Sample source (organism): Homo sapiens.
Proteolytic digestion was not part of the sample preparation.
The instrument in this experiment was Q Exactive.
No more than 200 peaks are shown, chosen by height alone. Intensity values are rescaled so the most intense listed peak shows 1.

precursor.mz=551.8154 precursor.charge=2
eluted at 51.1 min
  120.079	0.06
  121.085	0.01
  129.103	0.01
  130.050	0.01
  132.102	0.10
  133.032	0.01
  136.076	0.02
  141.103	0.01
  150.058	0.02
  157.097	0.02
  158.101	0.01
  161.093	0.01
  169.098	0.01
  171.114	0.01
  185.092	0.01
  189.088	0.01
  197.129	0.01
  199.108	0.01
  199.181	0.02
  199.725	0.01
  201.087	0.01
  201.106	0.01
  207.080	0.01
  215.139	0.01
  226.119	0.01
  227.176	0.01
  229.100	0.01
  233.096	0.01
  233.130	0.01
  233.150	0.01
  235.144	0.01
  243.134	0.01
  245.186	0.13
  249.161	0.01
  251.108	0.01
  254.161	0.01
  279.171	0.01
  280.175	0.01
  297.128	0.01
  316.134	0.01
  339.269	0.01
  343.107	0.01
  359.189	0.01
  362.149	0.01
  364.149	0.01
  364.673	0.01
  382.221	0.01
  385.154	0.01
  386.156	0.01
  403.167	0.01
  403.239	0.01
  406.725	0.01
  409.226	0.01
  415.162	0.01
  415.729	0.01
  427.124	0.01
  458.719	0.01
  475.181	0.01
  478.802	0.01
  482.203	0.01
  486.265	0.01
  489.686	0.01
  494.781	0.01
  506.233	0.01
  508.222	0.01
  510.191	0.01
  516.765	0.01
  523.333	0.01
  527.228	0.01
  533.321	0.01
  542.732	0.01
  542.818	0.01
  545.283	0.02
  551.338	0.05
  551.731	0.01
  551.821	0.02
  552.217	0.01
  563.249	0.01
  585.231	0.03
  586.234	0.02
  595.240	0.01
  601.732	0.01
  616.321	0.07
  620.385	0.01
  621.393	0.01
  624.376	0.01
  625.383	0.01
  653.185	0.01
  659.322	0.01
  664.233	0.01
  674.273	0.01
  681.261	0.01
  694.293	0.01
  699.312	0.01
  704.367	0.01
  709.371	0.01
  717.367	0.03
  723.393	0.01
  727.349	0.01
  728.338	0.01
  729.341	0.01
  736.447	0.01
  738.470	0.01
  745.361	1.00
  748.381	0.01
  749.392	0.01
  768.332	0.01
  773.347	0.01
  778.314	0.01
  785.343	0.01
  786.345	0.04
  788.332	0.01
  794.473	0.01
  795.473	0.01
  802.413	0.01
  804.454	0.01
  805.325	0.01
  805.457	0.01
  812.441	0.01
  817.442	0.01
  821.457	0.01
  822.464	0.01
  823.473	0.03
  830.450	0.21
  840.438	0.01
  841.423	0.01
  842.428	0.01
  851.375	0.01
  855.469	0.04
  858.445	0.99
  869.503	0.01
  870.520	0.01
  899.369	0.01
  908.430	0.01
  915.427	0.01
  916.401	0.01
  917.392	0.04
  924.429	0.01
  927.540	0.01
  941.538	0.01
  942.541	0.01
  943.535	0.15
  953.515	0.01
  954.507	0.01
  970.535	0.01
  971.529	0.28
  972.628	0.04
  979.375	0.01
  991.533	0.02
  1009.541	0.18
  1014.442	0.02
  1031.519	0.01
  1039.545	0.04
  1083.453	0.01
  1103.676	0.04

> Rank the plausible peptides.
RPQYAEILL (confidence 0.99)

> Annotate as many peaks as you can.
132.10 y1, 136.08 imm(Y), 201.09 internal-AE, 215.14 internal-EI-CO, 226.12 internal-PQ, 227.18 y2-H2O, 243.13 internal-EI, 245.19 y2, 254.16 b2, 364.15 internal-YAE, 364.67 b6-NH3(2+), 382.22 b3, 486.27 b8(2+), 545.28 b4, 551.82 precursor(2+), 616.32 b5, 717.37 a6, 727.35 b6-H2O, 728.34 b6-NH3, 729.34 b6-NH3 13C, 745.36 b6, 830.45 a7, 840.44 b7-H2O, 841.42 b7-NH3, 842.43 b7-NH3 13C, 858.45 b7, 943.54 a8, 953.52 b8-H2O, 971.53 b8